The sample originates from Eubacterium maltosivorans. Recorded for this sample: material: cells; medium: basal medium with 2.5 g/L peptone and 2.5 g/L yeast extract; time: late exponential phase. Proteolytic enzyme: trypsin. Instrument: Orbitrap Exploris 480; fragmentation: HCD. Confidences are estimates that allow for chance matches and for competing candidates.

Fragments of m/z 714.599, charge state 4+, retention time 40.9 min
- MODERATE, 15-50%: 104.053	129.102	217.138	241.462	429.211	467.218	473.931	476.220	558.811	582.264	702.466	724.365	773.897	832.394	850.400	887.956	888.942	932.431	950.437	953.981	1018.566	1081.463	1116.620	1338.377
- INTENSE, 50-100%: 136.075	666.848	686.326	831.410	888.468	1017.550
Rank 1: NKGEWAYTMIDVDSEVESNVKEALK, probability 90%
Chemical formula: C124H195N31O44S
Calculated mass: 2854.3695 Da
Bond coverage: 10 of 24
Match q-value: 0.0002
Source protein: D-3-phosphoglycerate dehydrogenase (CPZ25_016590, A0A4P9CDB3)
Position in protein: 353-377
Order not fixed by the main ion series: N1-E4, W5-A6, Y7-T8, S14-E15, E17-K25
Marked peaks: {"y15++": 831.410, "Imm-Y": 136.075, "b6": 686.326, "y9": 1017.550, "y12++": 666.848, "y13++": 724.365, "y16++": 887.956, "y14++": 773.897, "y10": 1116.620, "Imm-M": 104.053, "b8-NH3++": 467.218, "b8": 950.437, "b9": 1081.463, "b8-H2O": 932.431, "y1-H2O": 129.102, "y10++": 558.811, "b4": 429.211}